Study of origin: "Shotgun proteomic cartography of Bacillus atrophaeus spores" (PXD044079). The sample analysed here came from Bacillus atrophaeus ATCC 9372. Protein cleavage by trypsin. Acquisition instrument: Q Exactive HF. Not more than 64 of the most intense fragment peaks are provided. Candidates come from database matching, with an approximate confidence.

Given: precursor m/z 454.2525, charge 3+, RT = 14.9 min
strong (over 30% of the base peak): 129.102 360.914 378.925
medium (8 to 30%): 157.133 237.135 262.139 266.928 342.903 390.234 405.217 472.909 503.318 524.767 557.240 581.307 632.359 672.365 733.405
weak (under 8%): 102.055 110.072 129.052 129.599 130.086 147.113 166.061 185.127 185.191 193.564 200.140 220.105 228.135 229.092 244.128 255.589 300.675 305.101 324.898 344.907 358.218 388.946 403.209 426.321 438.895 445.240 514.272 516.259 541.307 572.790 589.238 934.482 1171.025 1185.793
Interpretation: AKLNNSTELKDK, 0.99
Modifications: none
Calculated monoisotopic mass: 1359.7358 Da
Mass error: -0.1 ppm
Intensity explained: 33%
Backbone bonds with an ion: 10 of 11
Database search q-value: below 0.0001
Residues the ladder does not order: A1-K2
Marked peaks: 102.06 = immonium E; 129.10 = y1-H2O; 130.09 = y1-NH3; 147.11 = y1; 200.14 = b2; 244.13 = y2-H2O; 262.14 = y2; 390.23 = y3; 503.32 = y4; 524.77 = y9^2+; 541.31 = b5; 572.79 = y10-NH3^2+; 581.31 = y10^2+; 632.36 = y5; 733.41 = y6; 934.48 = y8